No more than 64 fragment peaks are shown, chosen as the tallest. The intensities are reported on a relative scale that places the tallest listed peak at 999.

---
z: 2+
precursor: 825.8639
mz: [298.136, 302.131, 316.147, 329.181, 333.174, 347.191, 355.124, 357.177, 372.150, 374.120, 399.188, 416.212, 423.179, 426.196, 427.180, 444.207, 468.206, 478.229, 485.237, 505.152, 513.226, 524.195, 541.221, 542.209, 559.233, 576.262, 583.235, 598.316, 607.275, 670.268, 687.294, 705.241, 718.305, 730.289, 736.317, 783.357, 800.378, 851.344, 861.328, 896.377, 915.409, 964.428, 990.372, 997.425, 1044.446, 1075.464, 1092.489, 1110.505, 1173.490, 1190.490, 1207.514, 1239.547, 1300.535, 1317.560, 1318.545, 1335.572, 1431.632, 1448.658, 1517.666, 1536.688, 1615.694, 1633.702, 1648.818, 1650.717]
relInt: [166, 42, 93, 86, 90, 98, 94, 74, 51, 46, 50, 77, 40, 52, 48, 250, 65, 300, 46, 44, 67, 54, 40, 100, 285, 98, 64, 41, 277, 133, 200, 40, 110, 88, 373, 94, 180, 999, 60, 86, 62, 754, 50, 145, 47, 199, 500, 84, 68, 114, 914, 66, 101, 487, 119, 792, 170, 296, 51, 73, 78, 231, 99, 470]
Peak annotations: 347.191: y3, 478.229: y4, 607.275: y5, 736.317: y6, 851.344: y7, 964.428: y8, 1092.489: y9, 1207.514: y10, 1335.572: y11, 1448.658: y12, 316.147: b3, 444.207: b4, 559.233: b5, 687.294: b6, 800.378: b7, 915.409: b8, 1044.446: b9, 1173.490: b10, 329.181: y3-H2O, 718.305: y6-H2O, 1075.464: y9-NH3, 1190.490: y10-NH3, 1317.560: y11-H2O, 1318.545: y11-NH3, 1431.632: y12-NH3, 1517.666: y13-H2O, 298.136: b3-H2O, 426.196: b4-H2O, 427.180: b4-NH3, 541.221: b5-H2O, 542.209: b5-NH3, 670.268: b6-NH3, 783.357: b7-NH3, 416.212: a4, 1650.717: precursor, 357.177: internal LQD, 372.150: internal QDQ, 374.120: internal DEE, 485.237: internal LQDQ
Leading candidate: N[Deamidated]SLQDQLDEEMEAK
Match confidence: fairly confident, 95%
Chemical formula: C66H107N17O30S
Protein match: Myosin-11 (Myh11, O08638)
Taxon: Mus musculus
Order taken from the database: N1-S2, E12-K14

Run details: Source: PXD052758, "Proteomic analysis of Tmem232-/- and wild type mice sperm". The sample originates from Mus musculus. Experimental condition: material: sperm from caudal epididymis; time: 8 weeks old; multiplexed genotypes: Tmem232 knockout and wild type. Protease for the digest: trypsin. Mass spectrometer: timsTOF Pro. The software merged each recognised isotope cluster into one peak at charge 1.